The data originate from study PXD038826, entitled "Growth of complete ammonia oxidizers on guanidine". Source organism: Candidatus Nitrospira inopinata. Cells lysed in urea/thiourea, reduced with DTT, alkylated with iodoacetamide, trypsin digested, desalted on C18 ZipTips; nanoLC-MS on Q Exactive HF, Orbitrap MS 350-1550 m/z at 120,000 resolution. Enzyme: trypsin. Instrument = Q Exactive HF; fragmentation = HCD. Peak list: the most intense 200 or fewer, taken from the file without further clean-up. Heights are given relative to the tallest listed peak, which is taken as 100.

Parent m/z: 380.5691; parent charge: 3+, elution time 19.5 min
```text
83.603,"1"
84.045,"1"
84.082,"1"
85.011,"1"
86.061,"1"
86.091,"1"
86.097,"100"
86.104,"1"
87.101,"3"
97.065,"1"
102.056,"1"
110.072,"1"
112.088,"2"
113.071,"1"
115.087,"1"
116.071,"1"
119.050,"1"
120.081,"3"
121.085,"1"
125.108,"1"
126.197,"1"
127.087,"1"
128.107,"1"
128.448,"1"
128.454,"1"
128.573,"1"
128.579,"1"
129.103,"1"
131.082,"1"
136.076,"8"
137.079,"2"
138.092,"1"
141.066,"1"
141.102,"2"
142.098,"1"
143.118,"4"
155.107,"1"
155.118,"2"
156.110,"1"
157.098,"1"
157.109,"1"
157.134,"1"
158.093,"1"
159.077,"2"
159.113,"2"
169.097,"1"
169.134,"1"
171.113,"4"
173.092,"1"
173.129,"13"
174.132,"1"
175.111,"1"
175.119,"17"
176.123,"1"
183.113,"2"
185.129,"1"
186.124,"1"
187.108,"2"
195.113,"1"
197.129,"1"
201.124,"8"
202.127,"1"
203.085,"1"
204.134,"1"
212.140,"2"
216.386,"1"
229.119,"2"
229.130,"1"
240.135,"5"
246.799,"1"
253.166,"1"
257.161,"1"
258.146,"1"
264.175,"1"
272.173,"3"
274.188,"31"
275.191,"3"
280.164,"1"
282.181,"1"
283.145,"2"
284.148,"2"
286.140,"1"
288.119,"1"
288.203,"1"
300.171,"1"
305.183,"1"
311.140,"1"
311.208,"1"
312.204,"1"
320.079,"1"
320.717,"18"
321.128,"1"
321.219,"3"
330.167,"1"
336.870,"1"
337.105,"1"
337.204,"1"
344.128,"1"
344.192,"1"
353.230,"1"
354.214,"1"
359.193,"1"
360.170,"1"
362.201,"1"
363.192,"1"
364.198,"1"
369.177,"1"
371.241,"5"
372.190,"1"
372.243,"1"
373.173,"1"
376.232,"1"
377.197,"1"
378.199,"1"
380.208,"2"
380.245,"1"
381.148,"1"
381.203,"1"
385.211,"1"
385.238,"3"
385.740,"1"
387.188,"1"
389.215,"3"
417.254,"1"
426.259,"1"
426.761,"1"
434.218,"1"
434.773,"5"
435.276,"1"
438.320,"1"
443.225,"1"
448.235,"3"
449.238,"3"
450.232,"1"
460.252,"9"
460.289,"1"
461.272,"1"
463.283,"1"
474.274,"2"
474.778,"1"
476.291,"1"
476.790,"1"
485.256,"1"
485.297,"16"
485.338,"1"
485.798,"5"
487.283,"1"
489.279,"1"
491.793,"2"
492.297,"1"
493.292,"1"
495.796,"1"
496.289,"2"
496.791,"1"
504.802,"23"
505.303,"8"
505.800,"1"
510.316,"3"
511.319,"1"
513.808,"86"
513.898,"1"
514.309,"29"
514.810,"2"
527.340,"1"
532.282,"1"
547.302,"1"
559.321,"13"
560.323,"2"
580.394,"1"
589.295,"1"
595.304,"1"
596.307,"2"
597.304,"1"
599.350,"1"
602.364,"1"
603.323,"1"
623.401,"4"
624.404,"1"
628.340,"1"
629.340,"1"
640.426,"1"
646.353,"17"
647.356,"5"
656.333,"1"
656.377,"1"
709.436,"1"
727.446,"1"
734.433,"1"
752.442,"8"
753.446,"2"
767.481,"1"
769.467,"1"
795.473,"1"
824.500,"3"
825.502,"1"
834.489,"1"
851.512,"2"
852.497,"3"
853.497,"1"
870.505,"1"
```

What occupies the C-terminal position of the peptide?
Arginine [R].

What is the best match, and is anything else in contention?
IGTVEIRPVR
Estimated confidence: 99%

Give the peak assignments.
imm. E-H2O (84.05) | imm. L/I (86.10) | imm. L/I isotope (87.10) | imm. E (102.06) | imm. R-NH3 (112.09) | int(GT-CO) (131.08) | int(GT-H2O) (141.07) | a2 (143.12) | y1-H2O (157.11) | y1-NH3 (158.09) | int(GT) (159.08) | int(PV-CO) (169.13) | b2 (171.11) | int(TV-CO) (173.13) | int(TV-CO) isotope (174.13) | y1 (175.12) | y1 isotope (176.12) | int(TV-H2O) (183.11) | y3++ (186.12) | int(PV) (197.13) | int(TV) (201.12) | int(TV) isotope (202.13) | int(VE) (229.12) | int(GTV-H2O) (240.14) | y2-NH3 (257.16) | int(GTV) (258.15) | y4++ (264.18) | y2 (274.19) | y2 isotope (275.19) | y5-NH3++ (312.20) | y5++ (320.72) | y5++ isotope (321.22) | int(TVE) (330.17) | y3-H2O (353.23) | y3-NH3 (354.21) | y3 (371.24) | y3 isotope (372.24) | int(GTVE) (387.19) | y7-NH3++ (426.26) | y7-NH3++ isotope (426.76) | y7++ (434.77) | y7++ isotope (435.28) | y8-H2O++ (476.29) | y8-H2O++ isotope (476.79) | y8++ (485.30) | y8++ isotope (485.80) | int(EIRP) (496.29) | y9-H2O++ (504.80) | y9-H2O++ isotope (505.30) | y9-H2O++ 2nd isotope (505.80) | y4-NH3 (510.32) | y4-NH3 isotope (511.32) | y9++ (513.81) | y9++ isotope (514.31) | y9++ 2nd isotope (514.81) | y4 (527.34) | y5-NH3 (623.40) | y5-NH3 isotope (624.40) | y5 (640.43) | y7-NH3 (851.51)

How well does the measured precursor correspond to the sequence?
Calc. m/z 380.5680, error +2.8 ppm.

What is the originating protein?
YCII-related domain-containing protein (NITINOP_1531, A0A0S4KTL1), residues 104 to 113.

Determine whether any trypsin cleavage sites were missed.
Count: 0.